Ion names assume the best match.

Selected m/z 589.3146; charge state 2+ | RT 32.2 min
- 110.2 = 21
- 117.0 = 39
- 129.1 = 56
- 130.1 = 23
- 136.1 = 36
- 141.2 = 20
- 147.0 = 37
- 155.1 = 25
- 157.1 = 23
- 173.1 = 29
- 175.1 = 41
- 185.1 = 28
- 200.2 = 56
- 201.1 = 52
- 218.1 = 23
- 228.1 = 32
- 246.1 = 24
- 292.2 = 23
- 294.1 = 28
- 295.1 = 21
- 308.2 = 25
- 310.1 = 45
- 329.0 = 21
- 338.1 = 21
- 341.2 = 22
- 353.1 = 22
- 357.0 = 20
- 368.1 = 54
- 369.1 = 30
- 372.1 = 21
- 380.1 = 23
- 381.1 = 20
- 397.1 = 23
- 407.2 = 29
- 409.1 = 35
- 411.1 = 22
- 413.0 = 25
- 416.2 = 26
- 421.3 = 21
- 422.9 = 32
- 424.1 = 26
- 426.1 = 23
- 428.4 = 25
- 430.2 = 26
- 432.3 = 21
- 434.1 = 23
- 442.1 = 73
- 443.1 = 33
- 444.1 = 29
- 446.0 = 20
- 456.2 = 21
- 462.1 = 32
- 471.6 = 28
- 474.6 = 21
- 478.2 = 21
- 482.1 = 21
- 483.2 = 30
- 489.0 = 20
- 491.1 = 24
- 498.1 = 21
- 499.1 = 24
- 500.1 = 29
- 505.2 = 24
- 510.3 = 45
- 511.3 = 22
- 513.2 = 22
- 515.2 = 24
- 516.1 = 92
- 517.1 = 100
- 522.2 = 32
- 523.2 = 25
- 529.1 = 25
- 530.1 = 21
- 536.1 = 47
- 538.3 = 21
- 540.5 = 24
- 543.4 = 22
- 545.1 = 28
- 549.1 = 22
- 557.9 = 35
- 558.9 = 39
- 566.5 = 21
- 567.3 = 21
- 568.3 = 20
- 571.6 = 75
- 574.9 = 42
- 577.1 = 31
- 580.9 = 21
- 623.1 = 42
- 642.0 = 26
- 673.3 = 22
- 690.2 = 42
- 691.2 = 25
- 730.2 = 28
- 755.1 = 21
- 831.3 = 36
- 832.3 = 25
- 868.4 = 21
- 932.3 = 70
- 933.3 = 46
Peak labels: 147.0 (y1 +K) | 310.1 (y2 +Y) | 422.9 (y3 +I) | 536.1 (y4 +I) | 673.3 (y5 +H) | 730.2 (y6 +G) | 831.3 (y7 +T) | 416.2 (y7(2+)) | 932.3 (y8 +T) | 517.1 (y9(2+) +T) | 246.1 (b2 +(+57.02)-ST) | 642.0 (b6) | 755.1 (b7 +I) | 868.4 (b8 +I) | 329.0 (b3-18) | 117.0 (a1) | 136.1 (imm Y) | 933.3 (y8 M+1)
Assignment: (+57.02)-STTTGHIIYK (confidence 85%)
Modifications: carbamidomethylation on the N-terminus
Formula: C52H84N14O17
Precursor error: +0.6 ppm
Backbone bonds with an ion: 9 of 9
From protein: Elongation factor 1-alpha (PBANKA_1133300, A0A077XDU3)
Protein positions: 21-30
Taxon: Plasmodium berghei
Precursor neutral mass: 1176.615 Da

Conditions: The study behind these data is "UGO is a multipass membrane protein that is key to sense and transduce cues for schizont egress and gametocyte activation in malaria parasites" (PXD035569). In terms of species, the sample is from Plasmodium berghei ANKA. The sample: strain: ANKA; material: purified gametocytes; extract: co-immunoprecipitation, on-bead trypsin digest. Protease for the digest: trypsin. Source instrument: Orbitrap Fusion Lumos. Expect fragment mass errors of up to 0.5 m/z.